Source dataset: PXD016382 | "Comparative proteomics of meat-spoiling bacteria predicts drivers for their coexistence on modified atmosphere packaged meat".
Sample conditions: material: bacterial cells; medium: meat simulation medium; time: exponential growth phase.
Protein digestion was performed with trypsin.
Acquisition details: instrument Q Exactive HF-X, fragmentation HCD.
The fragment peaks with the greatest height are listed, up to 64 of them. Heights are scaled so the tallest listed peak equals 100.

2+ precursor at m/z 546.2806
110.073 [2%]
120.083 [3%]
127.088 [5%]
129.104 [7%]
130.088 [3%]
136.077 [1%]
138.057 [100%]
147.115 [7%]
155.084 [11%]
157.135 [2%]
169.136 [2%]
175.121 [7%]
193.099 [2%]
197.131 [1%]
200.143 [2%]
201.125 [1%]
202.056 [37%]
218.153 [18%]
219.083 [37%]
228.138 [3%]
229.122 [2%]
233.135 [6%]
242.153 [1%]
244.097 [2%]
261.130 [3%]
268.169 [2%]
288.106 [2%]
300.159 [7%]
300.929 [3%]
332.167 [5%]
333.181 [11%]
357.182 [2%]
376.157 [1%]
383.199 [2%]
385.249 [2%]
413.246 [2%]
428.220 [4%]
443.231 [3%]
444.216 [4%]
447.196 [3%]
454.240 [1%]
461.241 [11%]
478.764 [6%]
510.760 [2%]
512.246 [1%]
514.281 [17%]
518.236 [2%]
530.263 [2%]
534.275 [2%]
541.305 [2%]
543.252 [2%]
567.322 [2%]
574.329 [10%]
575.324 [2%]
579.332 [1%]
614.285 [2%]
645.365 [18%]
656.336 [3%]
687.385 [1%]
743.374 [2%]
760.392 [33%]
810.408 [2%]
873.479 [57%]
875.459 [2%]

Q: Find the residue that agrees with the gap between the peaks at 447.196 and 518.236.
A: For a gap of 71.040, the match is alanine (A), with residue mass 71.037.

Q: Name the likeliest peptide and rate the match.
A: AM(ox)LDALQDAK - 99%

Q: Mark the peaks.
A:
* 873.479 = y8
* 219.083 = b2
* 760.392 = y7
* 645.365 = y6
* 218.153 = y2
* 514.281 = parent-CH4SO 2+
* 155.084 = b2-CH4SO
* 333.181 = y3
* 461.241 = y4
* 574.329 = y5
* 147.115 = y1
* 129.104 = y1-H2O
* 300.159 = int(LDA)
* 478.764 = y9-CH4SO 2+
* 233.135 = int(M(ox)L-CO)
* 332.167 = b3
* 444.216 = y4-NH3
* 428.220 = int(DALQ)
* 447.196 = b4
* 130.088 = y1-NH3
* 261.130 = int(M(ox)L)
* 443.231 = y4-H2O
* 357.182 = int(LQD)
* 383.199 = b4-CH4SO
* 413.246 = int(LDAL)
* 200.143 = y2-H2O
* 810.408 = b8-CH4SO
* 244.097 = int(QD)
* 268.169 = b3-CH4SO
* 567.322 = b6-CH4SO
* 518.236 = b5
* 743.374 = y7-NH3
* 510.760 = y9 2+
* 229.122 = int(LD)
* 242.153 = int(LQ)
* 201.125 = y2-NH3
* 376.157 = int(M(ox)LD)

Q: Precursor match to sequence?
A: The calculated m/z is 546.2737, so the error is +12.6 ppm.

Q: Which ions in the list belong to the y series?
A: y1, y2, y3, y4, y5, y6, y7, y8 and y9.

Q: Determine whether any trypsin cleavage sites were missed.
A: No.

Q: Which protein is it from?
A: 3-oxoacyl-[acyl-carrier-protein] synthase 2 (fabF, A0AB35FXD6, Leuconostoc gelidum), residues 288 to 297.